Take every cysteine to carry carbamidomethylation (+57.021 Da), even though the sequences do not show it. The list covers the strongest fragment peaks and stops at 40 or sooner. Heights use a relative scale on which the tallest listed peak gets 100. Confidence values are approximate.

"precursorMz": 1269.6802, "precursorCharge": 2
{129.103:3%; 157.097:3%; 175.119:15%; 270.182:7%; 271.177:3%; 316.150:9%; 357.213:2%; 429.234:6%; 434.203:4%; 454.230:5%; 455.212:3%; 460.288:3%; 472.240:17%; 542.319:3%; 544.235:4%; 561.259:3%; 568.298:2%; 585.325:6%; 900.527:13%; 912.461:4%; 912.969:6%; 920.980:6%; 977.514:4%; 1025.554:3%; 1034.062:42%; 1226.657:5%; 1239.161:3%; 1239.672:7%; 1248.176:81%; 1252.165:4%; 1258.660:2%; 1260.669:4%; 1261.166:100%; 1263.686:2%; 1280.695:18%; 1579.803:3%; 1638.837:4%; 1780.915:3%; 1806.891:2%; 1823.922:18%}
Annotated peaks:
129.10,a1
157.10,b1
175.12,y1
270.18,b2
271.18,y2-17
316.15,internal LSD
357.21,b3
429.23,internal LSDL
454.23,b4-18
460.29,y4
472.24,b4
561.26,internal PFCR
585.33,b5
900.53,y9
912.46,b16^2
912.97,b16^2+i
920.98,y17^2
977.51,y18^2
1025.55,y19-17^2
1034.06,y19^2
1258.66,b10
1260.67,prec-18^2
1261.17,prec-17^2
1280.70,y13
1579.80,y15-17
1638.84,b14
1806.89,b16-17
1823.92,b16
Leading candidate: [+43.0058]-ILSDLLPFCRPGPEGQLAATALR (prob. 0.99)
Monoisotopic mass: 2537.3424 Da
Source protein: Rho guanine nucleotide exchange factor 1 (ARHGEF1, Q92888)
Residues: 807-829
Taxon: Homo sapiens
Order taken from the database: P7-R10, P11-E14, G15-Q16, L17-A19, T20-L22

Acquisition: The sample analysed here came from Homo sapiens. Digestion was done with trypsin. Fragmentation technique: HCD.